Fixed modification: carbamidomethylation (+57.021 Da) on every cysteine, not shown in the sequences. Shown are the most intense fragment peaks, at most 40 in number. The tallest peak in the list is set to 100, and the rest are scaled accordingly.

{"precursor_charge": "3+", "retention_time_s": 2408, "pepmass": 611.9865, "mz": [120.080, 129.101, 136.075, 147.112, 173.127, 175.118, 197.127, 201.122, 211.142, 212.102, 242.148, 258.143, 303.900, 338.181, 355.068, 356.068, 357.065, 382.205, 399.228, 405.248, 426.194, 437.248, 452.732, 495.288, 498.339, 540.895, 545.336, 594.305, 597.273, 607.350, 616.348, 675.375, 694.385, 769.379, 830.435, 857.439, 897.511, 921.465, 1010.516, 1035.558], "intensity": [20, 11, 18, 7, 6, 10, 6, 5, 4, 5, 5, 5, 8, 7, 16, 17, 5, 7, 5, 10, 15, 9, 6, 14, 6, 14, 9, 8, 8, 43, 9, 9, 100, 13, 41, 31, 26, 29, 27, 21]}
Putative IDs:
1. KLYPNVDFYSGLVYR, 0.99
PTMs: none
Error: -4.6 ppm
Share of listed intensity explained: 52%
Bonds covered: 9 of 14
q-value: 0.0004
Protein: Citrate synthase (PPAR00522_LOCUS16963, A0A7S0VEM7)
Residues: 392-406
Residues whose order the peaks leave open: K1-Y3, P4-N5, V6-D7, G11-L12
Matched peaks: 120.080 (Imm-F); 136.075 (Imm-Y); 175.118 (y1+); 212.102 (internal PN); 258.143 (internal SGL); 338.181 (y2+); 405.248 (b3+); 426.194 (internal PNVD); 437.248 (y3+); 607.350 (y5+); 616.348 (b5+); 694.385 (y6+); 830.435 (b7+); 857.439 (y7+)

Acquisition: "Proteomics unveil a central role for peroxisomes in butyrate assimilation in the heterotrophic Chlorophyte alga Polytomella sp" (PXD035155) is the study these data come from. The biological material was derived from Polytomella sp. SAG 198.80. Recorded for this sample: strain: SAG 198.80; material: cells; medium: HAP medium with acetate (1 gC/L); time: exponential growth phase. Digestion was done with trypsin. Acquisition instrument: Q Exactive HF.